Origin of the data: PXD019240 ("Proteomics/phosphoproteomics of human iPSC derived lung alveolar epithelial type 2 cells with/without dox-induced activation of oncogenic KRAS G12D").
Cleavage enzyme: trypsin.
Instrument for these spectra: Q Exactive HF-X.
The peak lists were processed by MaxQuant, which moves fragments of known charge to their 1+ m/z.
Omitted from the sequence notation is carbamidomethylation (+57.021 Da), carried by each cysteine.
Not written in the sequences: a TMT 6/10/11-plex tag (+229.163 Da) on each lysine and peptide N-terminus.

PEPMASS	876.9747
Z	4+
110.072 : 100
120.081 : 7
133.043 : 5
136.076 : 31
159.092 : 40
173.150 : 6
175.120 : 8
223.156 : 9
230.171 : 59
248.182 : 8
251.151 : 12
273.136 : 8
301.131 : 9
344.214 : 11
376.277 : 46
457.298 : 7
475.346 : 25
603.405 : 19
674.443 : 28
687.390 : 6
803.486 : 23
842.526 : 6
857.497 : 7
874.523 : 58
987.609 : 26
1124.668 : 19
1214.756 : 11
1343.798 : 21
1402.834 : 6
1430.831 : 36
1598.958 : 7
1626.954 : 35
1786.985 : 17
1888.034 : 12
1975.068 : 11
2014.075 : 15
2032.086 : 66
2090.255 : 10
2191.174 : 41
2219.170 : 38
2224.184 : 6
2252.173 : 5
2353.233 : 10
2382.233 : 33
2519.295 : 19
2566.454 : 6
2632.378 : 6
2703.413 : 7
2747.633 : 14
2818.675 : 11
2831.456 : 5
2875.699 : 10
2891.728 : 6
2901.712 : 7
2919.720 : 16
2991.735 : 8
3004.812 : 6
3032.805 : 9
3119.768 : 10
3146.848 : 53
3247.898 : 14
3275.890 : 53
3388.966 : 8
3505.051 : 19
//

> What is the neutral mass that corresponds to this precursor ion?
Multiplying (m/z − 1.00728) by 4 gives a neutral mass of 3503.870 Da.

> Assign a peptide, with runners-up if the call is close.
NLTEGLKESPVCTSGWYHLAEAQVK
Probability correct: 0.99

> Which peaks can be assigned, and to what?
y1 +K at 376.277, y2 +V at 475.346, y3 +Q at 603.405, y4 +A at 674.443, y5 +E at 803.486, y6 +A at 874.523, y7 +L at 987.609, y8 +H at 1124.668, b1 +N at 344.214, b2 +L at 457.298, b4 +TE at 687.390, b6 +GL at 857.497, b7 +K at 1214.756, b8 +E at 1343.798, b9 +S at 1430.831, b11 +PV at 1626.954, b12 +C at 1786.985, b13 +T at 1888.034, b14 +S at 1975.068, b15 +G at 2032.086, b21 at 2831.456, b15-H2O at 2014.075, a9 at 1402.834, a11 at 1598.958, internal HL-CO at 223.156, internal HL at 251.151, internal YH-CO at 273.136, internal YH at 301.131, immonium H at 110.072, immonium C(cam) at 133.043, immonium Y at 136.076, immonium W at 159.092, whole tag at 230.171

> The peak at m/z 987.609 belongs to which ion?
m/z 987.609 is identified as y7, representing the last 7 residues (LAEAQVK), charge 1+.

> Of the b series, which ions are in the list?
b1, b2, b4, b6, b7, b8, b9, b11, b12, b13, b14, b15 and b21.

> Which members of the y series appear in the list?
y1, y2, y3, y4, y5, y6, y7 and y8.